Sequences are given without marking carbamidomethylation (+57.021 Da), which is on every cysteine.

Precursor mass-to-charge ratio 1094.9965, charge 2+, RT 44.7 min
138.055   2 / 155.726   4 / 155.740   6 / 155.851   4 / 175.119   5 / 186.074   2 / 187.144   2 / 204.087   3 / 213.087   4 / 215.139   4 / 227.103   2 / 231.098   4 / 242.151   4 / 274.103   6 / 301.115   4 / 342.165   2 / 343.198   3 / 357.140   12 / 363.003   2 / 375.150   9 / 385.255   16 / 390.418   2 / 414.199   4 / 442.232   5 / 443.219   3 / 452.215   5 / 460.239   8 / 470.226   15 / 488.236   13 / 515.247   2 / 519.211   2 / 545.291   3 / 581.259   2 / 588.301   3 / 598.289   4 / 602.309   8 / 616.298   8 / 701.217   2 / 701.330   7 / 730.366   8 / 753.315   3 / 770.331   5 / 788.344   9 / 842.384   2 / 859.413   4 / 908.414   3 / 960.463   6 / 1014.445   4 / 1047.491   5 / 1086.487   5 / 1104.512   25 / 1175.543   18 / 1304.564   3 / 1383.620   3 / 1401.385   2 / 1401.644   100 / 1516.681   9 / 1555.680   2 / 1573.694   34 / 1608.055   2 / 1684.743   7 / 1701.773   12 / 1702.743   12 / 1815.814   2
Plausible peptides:
1) SGETLQGDPEAGSTEQGCPLR	99%
PTMs: only the fixed ones | Share of listed intensity explained: 85% | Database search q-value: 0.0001 | From protein: ADAMTS-like protein 4 (Adamtsl4, Q80T21) | Location: 836-856 | Organism: Mus musculus
Peak assignments: y13 (1401.644); y15 (1573.694); y10 (1104.512); y11 (1175.543); y3 (385.255); b5-H2O (470.226); b5 (488.236); y16 (1701.773); b4-H2O (357.140); b8 (788.344); b4 (375.150); y14 (1516.681); b6 (616.298); a5 (460.239); y5 (602.309); y6 (730.366); y13²⁺ (701.330); y16-NH3 (1684.743); y8 (960.463); b3 (274.103); b8-H2O (770.331); y1 (175.119); y9 (1047.491); precursor-NH3²⁺ (1086.487); y7 (859.413); internal LQ (242.151); b6-H2O (598.289); internal LQGD (414.199); internal ET (231.098); internal DP (213.087); internal TL (215.139); b10 (1014.445); internal QGD (301.115); y13-H2O (1383.620); internal TLQ (343.198); a6 (588.301); y4 (545.291); y12 (1304.564); internal TL-CO (187.144); internal PE (227.103); y15-H2O (1555.680); y7-NH3 (842.384)

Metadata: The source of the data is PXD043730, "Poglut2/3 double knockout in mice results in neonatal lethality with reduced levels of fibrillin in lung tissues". The specimen is from Mus musculus. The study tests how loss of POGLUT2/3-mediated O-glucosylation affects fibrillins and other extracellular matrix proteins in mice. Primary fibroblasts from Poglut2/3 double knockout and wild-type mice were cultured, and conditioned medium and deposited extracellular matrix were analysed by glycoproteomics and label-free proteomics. Protein digestion was performed with trypsin. The mass spectrometer used was Q Exactive, with HCD as the fragmentation method.